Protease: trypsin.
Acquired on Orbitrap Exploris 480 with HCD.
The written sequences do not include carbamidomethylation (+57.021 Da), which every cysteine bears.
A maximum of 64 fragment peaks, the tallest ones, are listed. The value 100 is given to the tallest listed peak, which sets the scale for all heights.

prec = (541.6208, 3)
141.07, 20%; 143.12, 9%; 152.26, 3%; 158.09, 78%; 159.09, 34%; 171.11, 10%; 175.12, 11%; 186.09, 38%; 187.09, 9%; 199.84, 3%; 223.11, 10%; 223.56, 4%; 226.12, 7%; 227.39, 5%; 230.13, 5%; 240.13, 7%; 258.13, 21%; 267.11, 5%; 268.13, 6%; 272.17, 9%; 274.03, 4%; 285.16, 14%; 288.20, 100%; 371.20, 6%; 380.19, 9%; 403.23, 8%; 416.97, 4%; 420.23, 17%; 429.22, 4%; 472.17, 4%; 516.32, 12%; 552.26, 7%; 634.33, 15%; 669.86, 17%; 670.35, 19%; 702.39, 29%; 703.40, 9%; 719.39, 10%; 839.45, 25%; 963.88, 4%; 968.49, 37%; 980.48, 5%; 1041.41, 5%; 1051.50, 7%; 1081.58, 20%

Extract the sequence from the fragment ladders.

For the precursor at m/z 541.6208 in charge state 3+, the neutral mass is 1621.841 Da.

Take water plus a proton (19.018) as the start and read the y series from the C-terminus:
y1 175.12: +156.10 = R
y2 288.20: +113.08 = L/I
y3 403.23: +115.03 = D
y4 516.32: +113.09 = L/I
y5 702.39: +186.07 = W
y6 839.45: +137.06 = H
y7 968.49: +129.04 = E
y8 1081.58: +113.09 = L/I
Step from the final y ion to the whole peptide (MH+): 541.27 = a gap (residues unknown)

b-ion ladder, read starting at the N-terminus, from a single proton (1.007):
b2 186.09: +185.08 = possibly A + N, or G + Q (order not shown)
b3 285.16: +99.07 = V

Given the precursor mass, the b ion at 285.16 and the y ion at 1081.58 break bonds that are 257.12 apart: possibly A + W, or E + Q (order not shown)

Together the steps give <185.08>V<257.12>LEHWLDLR, with each open stretch written as its mass. L stands for leucine or isoleucine, which have the same mass.

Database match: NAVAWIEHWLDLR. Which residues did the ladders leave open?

185.08 = NA (calculated 185.080)
257.12 = AW (calculated 257.116)
Calculated mass 1621.837 Da; observed 1621.841 Da.

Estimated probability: 99%
Fragment assignments:
mz,ion
143.12,int(AV-CO)
158.09,a2+
159.09,W immonium
171.11,int(AV)
175.12,y1+
186.09,b2+
230.13,int(AW-CO)
258.13,int(AW)
267.11,int(EH)
268.13,b3-NH3+
285.16,b3+
288.20,y2+
380.19,int(IEH)
403.23,y3+
420.23,y6++
516.32,y4+
552.26,int(HWLD)
634.33,y9++
669.86,y10++
702.39,y5+
719.39,y11++
839.45,y6+
968.49,y7+
1081.58,y8+